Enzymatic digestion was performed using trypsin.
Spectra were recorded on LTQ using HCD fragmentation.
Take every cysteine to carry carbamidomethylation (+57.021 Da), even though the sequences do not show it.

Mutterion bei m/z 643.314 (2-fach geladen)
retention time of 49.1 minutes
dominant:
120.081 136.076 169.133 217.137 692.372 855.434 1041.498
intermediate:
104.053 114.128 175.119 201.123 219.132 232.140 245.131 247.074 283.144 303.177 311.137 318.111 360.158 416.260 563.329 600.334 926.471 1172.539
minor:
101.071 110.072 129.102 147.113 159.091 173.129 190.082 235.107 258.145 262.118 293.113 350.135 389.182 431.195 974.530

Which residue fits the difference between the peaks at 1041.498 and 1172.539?
Gap 131.041: methionine (M), residue mass 131.040.

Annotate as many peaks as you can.
175.119: y1, 232.140: y2, 303.177: y3, 416.260: y4, 563.329: y5, 692.372: y6, 855.434: y7, 926.471: y8, 1041.498: y9, 1172.539: y10, 245.131: b2, 360.158: b3, 431.195: b4, 217.137: a2, 235.107: AY internal, 247.074: MD internal, 293.113: YE internal, 318.111: MDA internal, 350.135: DAY internal, 104.053: immonium M, 120.081: immonium F, 136.076: immonium Y

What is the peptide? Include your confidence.
LMDAYEFLAGR (high, 99%)

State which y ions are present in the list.
y1, y2, y3, y4, y5, y6, y7, y8, y9 and y10.